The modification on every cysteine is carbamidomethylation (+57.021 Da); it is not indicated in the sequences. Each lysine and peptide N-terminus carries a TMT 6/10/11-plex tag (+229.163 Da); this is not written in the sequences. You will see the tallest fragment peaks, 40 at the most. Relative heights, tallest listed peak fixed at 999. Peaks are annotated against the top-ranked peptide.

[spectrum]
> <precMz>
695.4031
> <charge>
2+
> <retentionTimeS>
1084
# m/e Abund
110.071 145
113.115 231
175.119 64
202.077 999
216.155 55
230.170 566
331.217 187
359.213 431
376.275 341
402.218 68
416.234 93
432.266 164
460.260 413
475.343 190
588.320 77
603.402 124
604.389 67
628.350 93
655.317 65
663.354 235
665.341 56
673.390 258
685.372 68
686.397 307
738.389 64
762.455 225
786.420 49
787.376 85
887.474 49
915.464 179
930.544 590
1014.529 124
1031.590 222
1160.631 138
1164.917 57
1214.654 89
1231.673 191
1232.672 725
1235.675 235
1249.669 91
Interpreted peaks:
376.28 → y1 +K
475.34 → y2 +V
604.39 → y3 +E
762.46 → y5 +GT
930.54 → y7 +PA
1031.59 → y8 +T
359.21 → b1 +Q[+0.9840]
460.26 → b2 +T
628.35 → b4 +PA
685.37 → b5 +G
786.42 → b6 +T
915.46 → b7 +E
1014.53 → b8 +V
331.22 → a1
432.27 → a2
686.40 → parent-H2O^2
230.17 → whole tag
Best hit: Q[+0.9840]TPAGTEVK
Confidence: confident
Other contenders: none found
Mods: deamidation on Q1; Error: -0.0 ppm; Explained intensity: 50%; Bond coverage: 7 of 8

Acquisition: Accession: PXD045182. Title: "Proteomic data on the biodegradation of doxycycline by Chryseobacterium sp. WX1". The sample under study is from Chryseobacterium sp. P567. Experimental condition: strain: WX1; material: cells; time: 24 h; medium: doxycycline degradation medium. Proteins were proteolysed with trypsin. Instrument: Orbitrap Exploris 480 (fragmentation by HCD).